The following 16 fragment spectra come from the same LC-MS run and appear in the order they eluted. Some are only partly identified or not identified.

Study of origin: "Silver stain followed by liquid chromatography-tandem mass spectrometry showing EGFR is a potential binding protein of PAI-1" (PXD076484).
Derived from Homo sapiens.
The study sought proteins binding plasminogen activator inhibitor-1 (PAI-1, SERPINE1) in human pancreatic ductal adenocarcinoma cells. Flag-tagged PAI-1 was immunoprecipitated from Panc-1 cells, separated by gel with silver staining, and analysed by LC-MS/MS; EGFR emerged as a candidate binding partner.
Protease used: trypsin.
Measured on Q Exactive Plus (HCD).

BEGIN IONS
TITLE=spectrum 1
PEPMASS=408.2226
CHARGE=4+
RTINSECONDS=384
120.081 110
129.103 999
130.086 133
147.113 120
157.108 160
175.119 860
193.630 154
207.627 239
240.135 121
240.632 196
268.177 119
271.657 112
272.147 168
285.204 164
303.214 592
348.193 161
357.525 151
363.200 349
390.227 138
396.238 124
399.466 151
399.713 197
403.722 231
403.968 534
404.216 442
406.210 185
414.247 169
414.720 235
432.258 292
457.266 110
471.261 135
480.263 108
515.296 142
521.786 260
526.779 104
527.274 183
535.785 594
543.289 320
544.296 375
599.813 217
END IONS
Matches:
* AKFLEQLEEQE[-18.0106]KR	15%
* AKFLEQLEE[-18.0106]QEKR	10%
* AKFLEQLE[-18.0106]EQEKR	5%
* AKFLE[-18.0106]QLEEQEKR	5%
Localization is not certain.
Neutral mass: 1628.861 Da
Labelled peaks (top candidate): 175.119: y1 | 303.214: y2 | 414.247: y3 | 207.627: y3++ | 271.657: y4++ | 480.263: b8++ | 157.108: y1-H2O | 285.204: y2-H2O | 396.238: y3-H2O | 471.261: b8-H2O++ | 535.785: b9-H2O++ | 599.813: b10-H2O++ | 403.722: prec-H2O++++ | 403.968: prec-NH3++++ | 120.081: Imm-F | 404.216: prec-NH3++++ M+1

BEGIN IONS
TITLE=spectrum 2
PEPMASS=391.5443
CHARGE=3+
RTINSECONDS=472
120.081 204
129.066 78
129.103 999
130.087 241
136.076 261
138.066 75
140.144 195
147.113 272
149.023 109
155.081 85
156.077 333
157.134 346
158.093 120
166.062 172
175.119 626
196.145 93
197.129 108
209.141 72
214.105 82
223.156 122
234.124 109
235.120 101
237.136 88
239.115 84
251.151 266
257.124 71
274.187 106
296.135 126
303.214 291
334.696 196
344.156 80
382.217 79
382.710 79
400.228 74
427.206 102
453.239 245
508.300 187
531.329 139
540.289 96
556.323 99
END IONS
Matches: unassigned
Neutral mass: 1171.611 Da

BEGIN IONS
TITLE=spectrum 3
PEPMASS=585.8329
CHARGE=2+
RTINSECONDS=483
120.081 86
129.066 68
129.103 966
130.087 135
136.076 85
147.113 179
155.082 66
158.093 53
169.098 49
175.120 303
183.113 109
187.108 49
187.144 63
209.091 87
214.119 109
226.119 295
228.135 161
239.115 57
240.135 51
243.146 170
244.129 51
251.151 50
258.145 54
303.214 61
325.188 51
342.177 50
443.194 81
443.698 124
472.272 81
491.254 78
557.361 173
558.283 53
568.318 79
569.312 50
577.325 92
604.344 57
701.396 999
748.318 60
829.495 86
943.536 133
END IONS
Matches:
* GAVNKPLSATGR	99%
Calculated mass: 1169.6517 Da; Mass error: -0.4 ppm; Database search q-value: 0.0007; Protein match: Sister chromatid cohesion protein PDS5 homolog A (PDS5A, Q29RF7); Neutral mass: 1169.651 Da; Specificity: one end was not made by the enzyme
Labelled peaks: 175.120: y1 | 491.254: y5 | 604.344: y6 | 701.396: y7 | 829.495: y8 | 943.536: y9 | 472.272: y9++ | 129.066: b2 | 228.135: b3 | 342.177: b4 | 158.093: y1-NH3 | 577.325: prec-NH3++

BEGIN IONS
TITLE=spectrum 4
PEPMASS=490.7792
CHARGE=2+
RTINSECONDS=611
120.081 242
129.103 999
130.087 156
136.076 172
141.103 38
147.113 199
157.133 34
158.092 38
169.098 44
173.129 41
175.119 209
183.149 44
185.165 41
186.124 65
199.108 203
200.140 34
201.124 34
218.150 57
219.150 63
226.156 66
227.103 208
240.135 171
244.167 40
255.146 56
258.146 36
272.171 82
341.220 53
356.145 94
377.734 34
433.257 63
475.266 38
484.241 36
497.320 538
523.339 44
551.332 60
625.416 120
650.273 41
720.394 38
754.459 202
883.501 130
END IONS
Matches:
* PEEKPKPR	99%
Calculated mass: 979.5451 Da; Mass error: -1.3 ppm; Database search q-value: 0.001; Protein match: Calpastatin (CAST, P20810); Neutral mass: 979.544 Da; Specificity: one end was not made by the enzyme
Labelled peaks: 175.119: y1 | 272.171: y2 | 497.320: y4 | 625.416: y5 | 754.459: y6 | 377.734: y6++ | 883.501: y7 | 227.103: b2 | 356.145: b3 | 484.241: b4 | 158.092: y1-NH3 | 255.146: y2-NH3 | 199.108: a2 | 226.156: KP internal | 240.135: EK-H2O internal | 258.146: EK internal

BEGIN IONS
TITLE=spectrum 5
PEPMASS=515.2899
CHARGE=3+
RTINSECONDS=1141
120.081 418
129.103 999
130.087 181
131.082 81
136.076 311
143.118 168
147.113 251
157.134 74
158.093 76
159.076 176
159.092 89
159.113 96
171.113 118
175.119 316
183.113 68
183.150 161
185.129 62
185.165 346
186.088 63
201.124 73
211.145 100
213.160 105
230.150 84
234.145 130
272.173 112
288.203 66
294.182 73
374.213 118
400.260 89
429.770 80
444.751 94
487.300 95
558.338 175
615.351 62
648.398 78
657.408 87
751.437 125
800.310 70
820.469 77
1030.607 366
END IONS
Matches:
* KAVEDIHGLFSLSK	90%
Calculated mass: 1542.8406 Da; Mass error: +4.7 ppm; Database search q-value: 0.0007; Protein match: Eukaryotic translation initiation factor 3 subunit A (EIF3A, Q14152); Neutral mass: 1542.848 Da; Specificity: one end was not made by the enzyme
Labelled peaks: 147.113: y1 | 234.145: y2 | 751.437: y7 | 444.751: y8++ | 129.103: y1-H2O | 130.087: y1-NH3 | 183.113: b2-NH3 | 120.081: Imm-F

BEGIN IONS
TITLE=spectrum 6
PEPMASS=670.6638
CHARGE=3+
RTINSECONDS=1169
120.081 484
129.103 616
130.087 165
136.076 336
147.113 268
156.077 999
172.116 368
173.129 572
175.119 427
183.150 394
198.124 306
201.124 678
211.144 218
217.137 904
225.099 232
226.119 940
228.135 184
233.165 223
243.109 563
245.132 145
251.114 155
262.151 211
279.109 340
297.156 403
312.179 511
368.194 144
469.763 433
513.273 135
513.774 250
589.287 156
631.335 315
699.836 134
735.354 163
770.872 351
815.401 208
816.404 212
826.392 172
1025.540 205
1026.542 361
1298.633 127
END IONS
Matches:
* MLPQAATEDDIRGQLQSH	90%
Calculated mass: 2008.9636 Da; Mass error: +2.9 ppm; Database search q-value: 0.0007; Protein match: RNA-binding protein 10 (RBM10, P98175); Neutral mass: 2008.970 Da; Specificity: one end was not made by the enzyme
Labelled peaks: 156.077: y1 | 243.109: y2 | 469.763: y8++ | 735.354: y13++ | 770.872: y14++ | 589.287: y16+++ | 245.132: b2 | 699.836: b13++ | 225.099: y2-H2O | 826.392: y15-NH3++ | 217.137: a2 | 297.156: PQA internal | 368.194: PQAA internal

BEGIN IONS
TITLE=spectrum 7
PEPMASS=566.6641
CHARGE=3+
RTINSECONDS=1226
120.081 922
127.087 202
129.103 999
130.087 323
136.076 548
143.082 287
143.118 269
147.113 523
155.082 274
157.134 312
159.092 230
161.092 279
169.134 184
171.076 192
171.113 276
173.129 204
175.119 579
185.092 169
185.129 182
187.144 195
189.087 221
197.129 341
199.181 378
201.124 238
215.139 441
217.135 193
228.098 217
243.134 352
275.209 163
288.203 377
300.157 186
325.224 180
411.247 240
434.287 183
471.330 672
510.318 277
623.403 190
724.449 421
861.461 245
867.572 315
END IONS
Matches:
* STGLELETPSLVPVKK	90%
Calculated mass: 1696.9611 Da; Mass error: +5.5 ppm; Neutral mass: 1696.970 Da
Labelled peaks: 147.113: y1 | 275.209: y2 | 471.330: y4 | 867.572: y8 | 434.287: y8++ | 189.087: b2 | 129.103: y1-H2O | 130.087: y1-NH3 | 171.076: b2-H2O | 228.098: b3-H2O | 161.092: a2 | 300.157: GLE internal | 325.224: PVK internal

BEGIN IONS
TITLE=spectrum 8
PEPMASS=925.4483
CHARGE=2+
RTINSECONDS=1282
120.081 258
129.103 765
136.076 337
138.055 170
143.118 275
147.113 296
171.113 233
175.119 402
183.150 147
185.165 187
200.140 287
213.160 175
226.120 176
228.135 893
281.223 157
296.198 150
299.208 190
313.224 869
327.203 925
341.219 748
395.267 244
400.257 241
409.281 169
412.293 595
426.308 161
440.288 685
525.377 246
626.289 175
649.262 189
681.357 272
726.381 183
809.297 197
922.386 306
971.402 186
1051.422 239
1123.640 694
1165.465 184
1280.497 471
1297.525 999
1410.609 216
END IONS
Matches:
* LGGIVLPNDGQC[+57.0215]HLENN	90%
Calculated mass: 1848.8788 Da; Mass error: +1.7 ppm; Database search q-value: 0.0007; Protein match: Integrin beta-1 (ITGB1, P05556); Neutral mass: 1848.882 Da; Specificity: one end was not made by the enzyme
Labelled peaks: 626.289: y5 | 971.402: y8 | 1297.525: y11 | 649.262: y11++ | 1410.609: y12 | 171.113: b2 | 228.135: b3 | 341.219: b4 | 440.288: b5 | 1280.497: y11-NH3 | 143.118: a2 | 200.140: a3 | 313.224: a4 | 412.293: a5 | 327.203: GGIV internal

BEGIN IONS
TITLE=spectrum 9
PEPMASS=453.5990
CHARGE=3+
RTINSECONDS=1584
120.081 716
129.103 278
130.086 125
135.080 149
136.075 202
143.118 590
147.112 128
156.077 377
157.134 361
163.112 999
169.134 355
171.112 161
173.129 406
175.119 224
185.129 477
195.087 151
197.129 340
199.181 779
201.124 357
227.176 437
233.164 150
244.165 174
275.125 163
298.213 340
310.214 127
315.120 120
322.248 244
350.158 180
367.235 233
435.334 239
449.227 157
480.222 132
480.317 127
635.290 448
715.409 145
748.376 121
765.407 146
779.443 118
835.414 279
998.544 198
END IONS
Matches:
* LLALLSLGEVGHH	99%
Calculated mass: 1357.7718 Da; Mass error: +2.5 ppm; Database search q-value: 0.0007; Protein match: Cullin-associated NEDD8-dissociated protein 1 (CAND1, Q86VP6); Neutral mass: 1357.775 Da; Specificity: one end was not made by the enzyme
Labelled peaks: 156.077: y1 | 350.158: y3 | 449.227: y4 | 635.290: y6 | 748.376: y7 | 835.414: y8 | 227.176: b2 | 298.213: b3 | 275.125: y2-H2O | 199.181: a2

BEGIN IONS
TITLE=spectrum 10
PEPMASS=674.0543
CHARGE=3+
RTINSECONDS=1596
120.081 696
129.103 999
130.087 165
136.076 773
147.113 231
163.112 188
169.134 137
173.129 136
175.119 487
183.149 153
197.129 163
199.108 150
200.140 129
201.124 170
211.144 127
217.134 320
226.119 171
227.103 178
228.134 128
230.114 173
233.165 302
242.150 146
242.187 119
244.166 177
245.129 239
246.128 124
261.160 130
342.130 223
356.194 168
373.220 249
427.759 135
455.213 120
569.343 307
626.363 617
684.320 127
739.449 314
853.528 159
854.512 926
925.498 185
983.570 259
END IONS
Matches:
* LKPEDITQIQPQQ[+0.9840]LVLR	40%
* LKPEDITQIQPQ[+0.9840]QLVLR	30%
Localization is not certain.
Neutral mass: 2019.141 Da
Labelled peaks (top candidate): 175.119: y1 | 854.512: y7 | 427.759: y7++ | 242.187: b2 | 925.498: b8

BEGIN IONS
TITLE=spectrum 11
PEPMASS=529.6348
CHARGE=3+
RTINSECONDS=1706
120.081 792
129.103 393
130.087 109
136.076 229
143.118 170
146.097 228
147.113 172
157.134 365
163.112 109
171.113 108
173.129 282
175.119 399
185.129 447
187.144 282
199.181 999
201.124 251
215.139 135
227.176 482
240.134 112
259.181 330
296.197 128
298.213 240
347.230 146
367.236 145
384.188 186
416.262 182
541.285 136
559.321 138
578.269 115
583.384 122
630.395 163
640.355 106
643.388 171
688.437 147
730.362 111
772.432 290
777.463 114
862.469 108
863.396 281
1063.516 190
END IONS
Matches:
* LLALLSLGEVGHHID	85%
Calculated mass: 1585.8828 Da; Mass error: -0.1 ppm; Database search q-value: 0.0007; Protein match: Cullin-associated NEDD8-dissociated protein 1 (CAND1, Q86VP6); Neutral mass: 1585.883 Da; Specificity: one end was not made by the enzyme
Labelled peaks: 384.188: y3 | 578.269: y5 | 863.396: y8 | 1063.516: y10 | 227.176: b2 | 298.213: b3 | 199.181: a2

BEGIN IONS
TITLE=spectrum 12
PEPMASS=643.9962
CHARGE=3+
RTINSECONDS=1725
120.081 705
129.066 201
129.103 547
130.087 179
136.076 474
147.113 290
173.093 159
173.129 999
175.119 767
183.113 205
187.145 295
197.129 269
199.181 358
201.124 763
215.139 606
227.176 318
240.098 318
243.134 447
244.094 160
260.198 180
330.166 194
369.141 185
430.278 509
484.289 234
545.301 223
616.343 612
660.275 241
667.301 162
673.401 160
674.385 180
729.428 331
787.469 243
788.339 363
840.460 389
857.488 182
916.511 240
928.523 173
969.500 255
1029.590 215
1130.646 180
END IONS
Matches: no confident match
Neutral mass: 1928.967 Da

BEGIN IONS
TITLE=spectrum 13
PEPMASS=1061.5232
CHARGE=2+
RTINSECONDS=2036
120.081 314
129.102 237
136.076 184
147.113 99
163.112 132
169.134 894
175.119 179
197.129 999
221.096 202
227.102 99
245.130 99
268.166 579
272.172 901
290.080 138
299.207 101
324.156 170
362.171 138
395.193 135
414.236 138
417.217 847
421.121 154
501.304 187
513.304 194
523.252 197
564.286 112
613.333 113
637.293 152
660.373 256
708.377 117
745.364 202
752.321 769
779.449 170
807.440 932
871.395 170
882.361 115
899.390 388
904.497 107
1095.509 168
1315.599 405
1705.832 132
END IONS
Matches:
* KAVDVFFPPEAQNDFPVAM	99%
Calculated mass: 2121.0241 Da; Mass error: +3.6 ppm; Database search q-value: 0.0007; Neutral mass: 2121.032 Da; Specificity: one end was not made by the enzyme
Labelled peaks: 221.096: y2 | 417.217: y4 | 564.286: y5 | 1315.599: y12 | 299.207: b3 | 414.236: b4 | 513.304: b5 | 660.373: b6 | 807.440: b7 | 904.497: b8 | 1705.832: b15 | 779.449: a7 | 268.166: PVA internal | 324.156: PPE internal | 362.171: DVF internal | 395.193: PPEA internal | 523.252: PPEAQ internal | 637.293: PPEAQN internal | 120.081: Imm-F

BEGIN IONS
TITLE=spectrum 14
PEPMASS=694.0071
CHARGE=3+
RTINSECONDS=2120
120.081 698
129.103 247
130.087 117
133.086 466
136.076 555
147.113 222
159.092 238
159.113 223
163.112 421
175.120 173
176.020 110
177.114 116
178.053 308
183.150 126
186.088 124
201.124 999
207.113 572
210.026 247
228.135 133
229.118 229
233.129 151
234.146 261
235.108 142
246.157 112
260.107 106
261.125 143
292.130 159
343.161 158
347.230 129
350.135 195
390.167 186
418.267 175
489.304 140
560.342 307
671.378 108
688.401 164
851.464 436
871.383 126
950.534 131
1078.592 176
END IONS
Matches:
* N[+0.9840]INADEAAAMGAVYQAAALSK	55%
* NIN[+0.9840]ADEAAAMGAVYQAAALSK	45%
Localization is not certain.
Protein match: Hypoxia up-regulated protein 1 (HYOU1, Q9Y4L1); Neutral mass: 2078.999 Da
Labelled peaks (top candidate): 147.113: y1 | 234.146: y2 | 347.230: y3 | 418.267: y4 | 489.304: y5 | 560.342: y6 | 688.401: y7 | 851.464: y8 | 950.534: y9 | 1078.592: y11 | 229.118: b2 | 343.161: b3 | 871.383: b9 | 129.103: y1-H2O | 130.087: y1-NH3 | 671.378: y7-NH3 | 201.124: a2 | 186.088: NA internal | 228.135: IN internal | 260.107: AMG internal | 292.130: YQ internal | 136.076: Imm-Y

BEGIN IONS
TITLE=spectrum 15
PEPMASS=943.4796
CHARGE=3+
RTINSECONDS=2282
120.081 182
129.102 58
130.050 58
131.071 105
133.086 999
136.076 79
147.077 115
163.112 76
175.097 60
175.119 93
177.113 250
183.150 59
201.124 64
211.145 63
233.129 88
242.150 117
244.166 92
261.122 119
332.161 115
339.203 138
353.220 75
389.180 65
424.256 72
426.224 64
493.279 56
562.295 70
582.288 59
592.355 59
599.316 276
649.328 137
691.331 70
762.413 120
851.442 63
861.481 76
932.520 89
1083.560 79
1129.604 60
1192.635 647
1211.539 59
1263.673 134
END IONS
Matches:
* N[+0.9840]LNPHSTMDSILGALAPYAVLSSSNVR	45%
* NLN[+0.9840]PHSTMDSILGALAPYAVLSSSNVR	35%
Localization is not certain.
Neutral mass: 2827.417 Da
Labelled peaks (top candidate): 175.119: y1 | 562.295: y5 | 649.328: y6 | 762.413: y7 | 861.481: y8 | 932.520: y9 | 1192.635: y11 | 1263.673: y12 | 1211.539: b11 | 691.331: b13++ | 201.124: a2 | 242.150: LGA internal | 332.161: APY internal | 353.220: ALAP internal | 136.076: Imm-Y

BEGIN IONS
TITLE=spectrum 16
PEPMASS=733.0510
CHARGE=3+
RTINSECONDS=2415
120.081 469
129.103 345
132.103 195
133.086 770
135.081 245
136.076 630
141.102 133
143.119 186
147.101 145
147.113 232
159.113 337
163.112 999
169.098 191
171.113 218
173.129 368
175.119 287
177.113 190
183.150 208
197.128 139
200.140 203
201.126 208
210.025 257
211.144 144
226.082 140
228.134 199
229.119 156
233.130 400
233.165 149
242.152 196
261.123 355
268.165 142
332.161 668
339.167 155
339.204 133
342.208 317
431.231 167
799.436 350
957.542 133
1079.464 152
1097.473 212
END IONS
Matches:
* NLNPHSTMDSILGALAPYAVL	45%
Neutral mass: 2196.131 Da
Labelled peaks: 132.103: y1 | 228.134: b2 | 332.161: b6++ | 1097.473: b10 | 1079.464: b10-H2O | 200.140: a2 | 242.152: LGA internal | 431.231: PYAV internal | 136.076: Imm-Y